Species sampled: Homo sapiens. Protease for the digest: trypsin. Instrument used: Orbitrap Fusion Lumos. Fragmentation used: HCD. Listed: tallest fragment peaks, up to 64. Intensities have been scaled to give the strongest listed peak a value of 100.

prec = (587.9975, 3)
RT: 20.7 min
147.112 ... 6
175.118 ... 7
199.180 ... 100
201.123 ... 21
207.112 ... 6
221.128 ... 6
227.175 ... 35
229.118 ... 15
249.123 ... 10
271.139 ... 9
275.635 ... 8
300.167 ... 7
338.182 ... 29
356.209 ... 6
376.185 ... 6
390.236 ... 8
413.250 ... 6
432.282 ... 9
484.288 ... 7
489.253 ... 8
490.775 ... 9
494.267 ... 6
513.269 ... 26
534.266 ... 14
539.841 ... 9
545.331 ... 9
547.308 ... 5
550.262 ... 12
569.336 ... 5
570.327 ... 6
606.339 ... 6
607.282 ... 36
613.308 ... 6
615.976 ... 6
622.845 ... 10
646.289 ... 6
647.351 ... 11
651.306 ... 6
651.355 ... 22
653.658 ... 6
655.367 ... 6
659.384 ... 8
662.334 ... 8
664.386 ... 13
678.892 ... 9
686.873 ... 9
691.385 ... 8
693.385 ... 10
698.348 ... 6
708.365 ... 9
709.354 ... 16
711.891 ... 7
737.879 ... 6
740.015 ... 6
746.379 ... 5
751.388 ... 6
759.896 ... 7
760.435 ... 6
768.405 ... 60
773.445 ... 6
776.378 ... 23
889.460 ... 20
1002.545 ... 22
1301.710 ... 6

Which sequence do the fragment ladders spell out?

The precursor's neutral mass is 1760.971 Da, given m/z 587.9975 and charge 3+.

The y-ion series, read from the C-terminus, with a start of 19.018 (water plus a proton):
y1 147.112: +128.094 = K
y ion 432.282: +285.170 = a gap (residues unknown)
y ion 547.308: +115.026 = D
y ion 662.334: +115.026 = D
y ion 776.378: +114.044 = N
y ion 889.460: +113.082 = L/I
y ion 1002.545: +113.085 = L/I
y ion 1301.710: +299.165 = possibly L/I + W (order not shown)
MH+ - last y ion: 460.27 = a gap (residues unknown)

Series: b; read from: N-terminus; start: a proton (1.007):
b2 227.175: +226.168 = a mass that would fit L/I + L/I
b3 390.236: +163.061 = Y
b ion 760.435: +370.199 = a gap (residues unknown)

Joining the ladders at b 390.236 and y 1301.710: 71.04 = A

Result: [226.168]YA[299.165]LLNDD[285.170]K, incomplete where a mass is shown. L stands for leucine or isoleucine, which have the same mass.

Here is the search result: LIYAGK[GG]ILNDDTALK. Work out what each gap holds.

226.168: LI, 226.168 by calculation
299.165: GK[GG], 299.159 by calculation
285.170: TAL, 285.169 by calculation
The peptide's calculated mass is 1760.967 Da.

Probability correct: 99%
Fragment ions: 199.18 = a(2); 768.41 = y(13)^2+; 227.18 = b(2); 776.38 = y(7); 651.36 = y(11)^2+; 1002.55 = y(9); 889.46 = y(8); 534.27 = int YAGK[GG]; 622.85 = y(10)^2+; 432.28 = y(4); 686.87 = y(12)^2+; 390.24 = b(3); 662.33 = y(6); 300.17 = int GK[GG]; 759.90 = y(13)-NH3^2+; 484.29 = int AGK[GG]I; 1301.71 = y(11); 413.25 = int GK[GG]I; 760.44 = b(6); 147.11 = y(1); 547.31 = y(5)